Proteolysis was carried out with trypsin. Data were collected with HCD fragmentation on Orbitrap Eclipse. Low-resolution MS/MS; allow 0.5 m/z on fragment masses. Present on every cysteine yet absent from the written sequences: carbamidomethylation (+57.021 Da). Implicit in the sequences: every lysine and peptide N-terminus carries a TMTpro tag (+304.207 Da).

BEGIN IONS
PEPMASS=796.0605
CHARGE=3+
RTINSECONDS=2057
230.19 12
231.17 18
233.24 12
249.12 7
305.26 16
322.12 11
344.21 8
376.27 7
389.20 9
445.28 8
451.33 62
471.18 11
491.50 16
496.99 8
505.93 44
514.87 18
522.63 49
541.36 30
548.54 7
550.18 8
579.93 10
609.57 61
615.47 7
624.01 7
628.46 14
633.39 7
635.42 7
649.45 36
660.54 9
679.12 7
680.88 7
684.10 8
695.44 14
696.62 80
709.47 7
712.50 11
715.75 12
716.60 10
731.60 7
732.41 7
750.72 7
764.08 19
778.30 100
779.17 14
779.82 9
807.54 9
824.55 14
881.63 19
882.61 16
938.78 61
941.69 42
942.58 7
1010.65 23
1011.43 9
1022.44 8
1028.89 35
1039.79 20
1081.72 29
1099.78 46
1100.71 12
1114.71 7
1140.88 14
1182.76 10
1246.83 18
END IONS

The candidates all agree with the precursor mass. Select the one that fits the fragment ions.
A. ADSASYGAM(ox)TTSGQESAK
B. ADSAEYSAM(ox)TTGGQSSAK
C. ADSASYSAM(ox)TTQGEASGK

Candidate B, ADSAEYSAM(ox)TTGGQSSAK. Matching b and y ions: 10 for A, 18 for B and 7 for C.

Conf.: 99%
Marked peaks:
451.33  y1+
522.63  y2+
609.57  y3+
696.62  y4+
824.55  y5+
881.63  y6+
938.78  y7+
1039.79  y8+
1140.88  y9+
376.27  b1+
491.50  b2+
649.45  b4+
941.69  b6+
1028.89  b7+
1099.78  b8+
1246.83  b9+
624.01  b9++
1010.65  b7-H2O+
1081.72  b8-H2O+
750.72  a5+
942.58  b6+ 13C
1100.71  b8+ 13C